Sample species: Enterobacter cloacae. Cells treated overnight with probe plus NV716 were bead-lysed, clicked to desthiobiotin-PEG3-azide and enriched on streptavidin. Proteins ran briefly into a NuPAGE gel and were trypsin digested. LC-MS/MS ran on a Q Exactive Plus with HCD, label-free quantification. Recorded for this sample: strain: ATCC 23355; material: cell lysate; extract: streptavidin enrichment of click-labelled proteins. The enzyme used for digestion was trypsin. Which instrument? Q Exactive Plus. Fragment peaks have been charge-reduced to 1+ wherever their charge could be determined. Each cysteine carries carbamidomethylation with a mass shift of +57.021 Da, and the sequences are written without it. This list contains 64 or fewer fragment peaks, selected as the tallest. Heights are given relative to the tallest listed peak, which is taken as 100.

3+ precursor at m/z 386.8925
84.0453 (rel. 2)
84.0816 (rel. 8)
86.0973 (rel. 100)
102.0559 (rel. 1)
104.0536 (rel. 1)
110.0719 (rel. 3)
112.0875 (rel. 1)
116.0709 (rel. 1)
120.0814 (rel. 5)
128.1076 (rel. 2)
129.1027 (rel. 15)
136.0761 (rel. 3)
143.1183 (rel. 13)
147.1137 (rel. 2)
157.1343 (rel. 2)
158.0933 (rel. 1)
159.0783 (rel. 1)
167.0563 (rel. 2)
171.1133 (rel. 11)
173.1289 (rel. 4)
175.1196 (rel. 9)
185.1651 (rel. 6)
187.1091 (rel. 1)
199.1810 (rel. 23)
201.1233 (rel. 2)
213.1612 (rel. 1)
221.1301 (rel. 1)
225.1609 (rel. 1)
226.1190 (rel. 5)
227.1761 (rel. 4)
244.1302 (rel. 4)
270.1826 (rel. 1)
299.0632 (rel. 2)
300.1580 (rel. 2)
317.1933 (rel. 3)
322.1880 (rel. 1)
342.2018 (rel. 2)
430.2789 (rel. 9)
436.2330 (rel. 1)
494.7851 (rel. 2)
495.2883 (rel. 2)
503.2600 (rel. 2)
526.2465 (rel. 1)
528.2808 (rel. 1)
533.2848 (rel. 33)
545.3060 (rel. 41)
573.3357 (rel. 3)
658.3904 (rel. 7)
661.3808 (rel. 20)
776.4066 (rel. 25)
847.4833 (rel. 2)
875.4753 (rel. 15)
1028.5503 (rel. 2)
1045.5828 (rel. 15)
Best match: IGLVDKPNFR
Confidence in the match: tentative, 50%
Alternative assignments: LGLVDKPNFR (tentative, 50%)
I/L variants: identical fragment masses.
Annotated peaks, assuming the first: immonium K-NH3 = 84.0816; immonium L/I = 86.0973; immonium R-NH3 = 112.0875; immonium F = 120.0814; a(2) = 143.1183; y(1)-NH3 = 158.0933; b(2) = 171.1133; y(1) = 175.1196; internal LV-CO = 185.1651; internal LV = 213.1612; internal DK = 244.1302; internal GLV = 270.1826; y(2) = 322.1880; y(3) = 436.2330; y(8)^2 = 494.7851; y(8)^2 13C = 495.2883; y(4) = 533.2848; y(5) = 661.3808; y(6) = 776.4066; y(7) = 875.4753; y(9)-NH3 = 1028.5503; y(9) = 1045.5828